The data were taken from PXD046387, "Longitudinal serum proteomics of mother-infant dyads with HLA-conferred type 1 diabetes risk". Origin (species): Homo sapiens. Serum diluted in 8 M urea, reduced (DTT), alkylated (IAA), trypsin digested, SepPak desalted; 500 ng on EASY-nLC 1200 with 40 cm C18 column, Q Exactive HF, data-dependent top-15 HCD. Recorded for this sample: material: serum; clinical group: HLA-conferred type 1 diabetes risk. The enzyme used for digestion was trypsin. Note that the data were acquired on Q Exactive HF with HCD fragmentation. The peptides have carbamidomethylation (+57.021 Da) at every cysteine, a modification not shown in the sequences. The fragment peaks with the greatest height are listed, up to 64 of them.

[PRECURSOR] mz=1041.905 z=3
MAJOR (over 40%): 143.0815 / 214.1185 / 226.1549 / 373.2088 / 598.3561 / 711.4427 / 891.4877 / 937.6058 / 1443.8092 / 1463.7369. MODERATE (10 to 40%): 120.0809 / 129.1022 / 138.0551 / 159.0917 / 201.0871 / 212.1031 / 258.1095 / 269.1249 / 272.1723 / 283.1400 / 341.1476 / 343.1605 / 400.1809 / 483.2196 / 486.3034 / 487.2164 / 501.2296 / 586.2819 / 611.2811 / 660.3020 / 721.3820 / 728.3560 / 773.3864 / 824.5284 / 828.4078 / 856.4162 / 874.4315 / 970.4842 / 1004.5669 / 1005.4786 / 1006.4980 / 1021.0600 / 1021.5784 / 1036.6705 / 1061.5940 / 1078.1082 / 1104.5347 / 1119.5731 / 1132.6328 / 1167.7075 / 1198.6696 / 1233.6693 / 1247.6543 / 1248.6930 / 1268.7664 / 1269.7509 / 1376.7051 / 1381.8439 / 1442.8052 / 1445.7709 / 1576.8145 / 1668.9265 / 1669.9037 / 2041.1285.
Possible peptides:
1. (carb)-VAEGTQVLELPFKGDDITMVLILPKPEK (90%)
Modified residues: carbamylation on the N-terminus
Chemical formula: C142H235N33O43S
Share of listed intensity explained: 54%
Bonds covered: 18 of 27
Protein match: Antithrombin-III (SERPINC1, P01008)
Organism: Homo sapiens
Observed mass: 3122.693 Da
Matched peaks: 373.2088 [y3 +PEK], 598.3561 [y5 +PK], 711.4427 [y6 +L], 824.5284 [y7 +I], 937.6058 [y8 +L], 1036.6705 [y9 +V], 1167.7075 [y10 +M], 1268.7664 [y11 +T], 1381.8439 [y12 +I], 1668.9265 [y15 +GDD], 2041.1285 [y18 +PFK], 1021.0600 [y18^2], 1198.6696 [y21^2 +LEL], 143.0815 [b1 +(carb)-V], 214.1185 [b2 +A], 343.1605 [b3 +E], 400.1809 [b4 +G], 501.2296 [b5 +T], 728.3560 [b7 +QV], 970.4842 [b9 +LE], 129.1022 [y1-H2O], 483.2196 [b5-H2O], 611.2811 [b6-H2O], 201.0871 [internal AE], 226.1549 [internal PK], 258.1095 [internal AEG], 486.3034 [internal LPFK], 660.3020 [internal PFKGDD], 120.0809 [F immonium]